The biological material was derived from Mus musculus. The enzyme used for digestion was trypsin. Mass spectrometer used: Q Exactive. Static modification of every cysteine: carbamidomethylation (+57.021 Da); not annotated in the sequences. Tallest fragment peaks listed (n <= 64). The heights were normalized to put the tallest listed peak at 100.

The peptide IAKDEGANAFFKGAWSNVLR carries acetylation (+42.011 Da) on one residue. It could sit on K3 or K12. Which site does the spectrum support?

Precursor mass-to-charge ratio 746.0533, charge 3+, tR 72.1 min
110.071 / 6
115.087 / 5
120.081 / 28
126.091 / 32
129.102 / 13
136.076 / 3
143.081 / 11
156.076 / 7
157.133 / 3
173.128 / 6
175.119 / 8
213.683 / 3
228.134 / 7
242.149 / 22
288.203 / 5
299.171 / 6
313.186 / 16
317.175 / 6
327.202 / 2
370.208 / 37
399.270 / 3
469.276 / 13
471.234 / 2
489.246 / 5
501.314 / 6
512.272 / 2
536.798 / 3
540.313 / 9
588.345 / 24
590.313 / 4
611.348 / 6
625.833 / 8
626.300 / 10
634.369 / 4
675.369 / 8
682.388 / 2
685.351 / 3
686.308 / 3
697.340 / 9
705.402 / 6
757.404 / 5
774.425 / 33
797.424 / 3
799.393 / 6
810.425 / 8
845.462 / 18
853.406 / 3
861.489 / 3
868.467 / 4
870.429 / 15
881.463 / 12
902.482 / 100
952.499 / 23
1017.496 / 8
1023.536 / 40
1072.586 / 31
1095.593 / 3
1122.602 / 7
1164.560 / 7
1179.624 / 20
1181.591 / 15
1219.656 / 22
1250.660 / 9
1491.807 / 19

The modification resides on K12; written in full, IAKDEGANAFFK[Acetyl]GAWSNVLR. The fragment evidence, b9 at 870.429, y9 at 1072.586 and y10 at 1219.656, agrees with K12 but not with K3.

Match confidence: 0.99
Explained peaks: {"y1 +R": 175.119, "y2 +L": 288.203, "y4 +NV": 501.314, "y5 +S": 588.345, "y6 +W": 774.425, "y7 +A": 845.462, "y8 +G": 902.482, "y9 +K[Acetyl]": 1072.586, "y9²⁺": 536.798, "y10 +F": 1219.656, "b7": 685.351, "b8 +N": 799.393, "b9 +A": 870.429, "b10 +F": 1017.496, "b11 +F": 1164.560, "y6-NH3": 757.404, "b9-NH3": 853.406, "a2": 157.133, "K[Acetyl]G internal": 228.134, "K[Acetyl]GA internal": 299.171, "NVL internal": 327.202, "imm F": 120.081, "imm K(ac)-NH3": 126.091}